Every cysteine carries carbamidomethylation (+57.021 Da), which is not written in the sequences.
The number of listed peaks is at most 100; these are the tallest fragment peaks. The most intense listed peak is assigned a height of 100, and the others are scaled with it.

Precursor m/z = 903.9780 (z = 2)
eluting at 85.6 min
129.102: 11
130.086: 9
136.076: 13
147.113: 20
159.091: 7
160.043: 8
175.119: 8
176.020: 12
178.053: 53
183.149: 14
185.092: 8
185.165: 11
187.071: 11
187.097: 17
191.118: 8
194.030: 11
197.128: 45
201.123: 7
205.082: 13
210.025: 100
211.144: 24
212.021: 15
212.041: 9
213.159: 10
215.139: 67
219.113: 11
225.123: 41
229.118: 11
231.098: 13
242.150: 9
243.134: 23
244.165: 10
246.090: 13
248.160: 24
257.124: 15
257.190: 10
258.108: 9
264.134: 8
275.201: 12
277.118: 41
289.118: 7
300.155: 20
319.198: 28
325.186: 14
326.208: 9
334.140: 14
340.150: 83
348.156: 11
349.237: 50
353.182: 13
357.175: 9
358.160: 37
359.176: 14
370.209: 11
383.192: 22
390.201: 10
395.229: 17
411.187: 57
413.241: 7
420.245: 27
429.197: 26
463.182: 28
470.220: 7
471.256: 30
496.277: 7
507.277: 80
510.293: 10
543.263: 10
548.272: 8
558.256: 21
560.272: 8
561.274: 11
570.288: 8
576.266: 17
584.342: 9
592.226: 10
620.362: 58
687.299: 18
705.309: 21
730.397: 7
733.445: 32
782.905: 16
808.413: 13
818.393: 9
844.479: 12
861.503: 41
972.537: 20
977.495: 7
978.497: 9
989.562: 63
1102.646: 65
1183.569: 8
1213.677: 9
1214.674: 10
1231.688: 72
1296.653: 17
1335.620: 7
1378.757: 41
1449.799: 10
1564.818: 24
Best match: EIDAFELQQILSTATK
Estimated confidence: confident, 99%
Theoretical neutral mass: 1805.9411 Da | Share of listed intensity explained: 61% | Bond coverage: 14 of 15 | Protein match: Uncharacterized protein (PLOB_00041362, A0ABN8PFT9) | Residues: 547-562
Assignments: 340.150 b3-H2O+; 507.277 y5+; 1231.688 y11+; 215.139 a2+; 1102.646 y10+; 989.562 y9+; 620.362 y6+; 411.187 b4-H2O+; 861.503 y8+; 1378.757 y12+; 225.123 b2-H2O+; 277.118 internal FE; 358.160 b3+; 733.445 y7+; 463.182 internal DAFE; 319.198 y3+; 420.245 y4+; 429.197 b4+; 1564.818 y14+; 248.160 y2+; 243.134 b2+; 705.309 b6+; 558.256 b5-H2O+; 300.155 internal IDA; 972.537 y9-NH3+; 147.113 y1+; 687.299 b6-H2O+; 576.266 b5+; 257.124 internal QQ; 334.140 internal DAF; 844.479 y8-NH3+; 129.102 y1-H2O+; 229.118 internal ID; 370.209 internal LQQ; 348.156 internal AFE; 187.071 internal DA; 219.113 internal AF; 390.201 internal FEL; 1214.674 y11-H2O+ iso1; 1449.799 y13+; 242.150 internal LQ; 130.086 y1-NH3+; 818.393 b7+; 1213.677 y11-H2O+; 191.118 internal AF-CO; 548.272 a5+; 201.123 internal LS

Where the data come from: Species: Porites lobata. Reciprocal transplant experiment with lobe coral colonies from a polluted nearshore site and a less polluted offshore site, testing whether the populations are locally adapted. Fragments of three colonies per population were back- or cross-transplanted for 30 days (4 origin-by-site treatments) and the coral host proteome was compared. The sample was digested using trypsin. The fragmentation method was HCD, and the measurements were made on Q Exactive.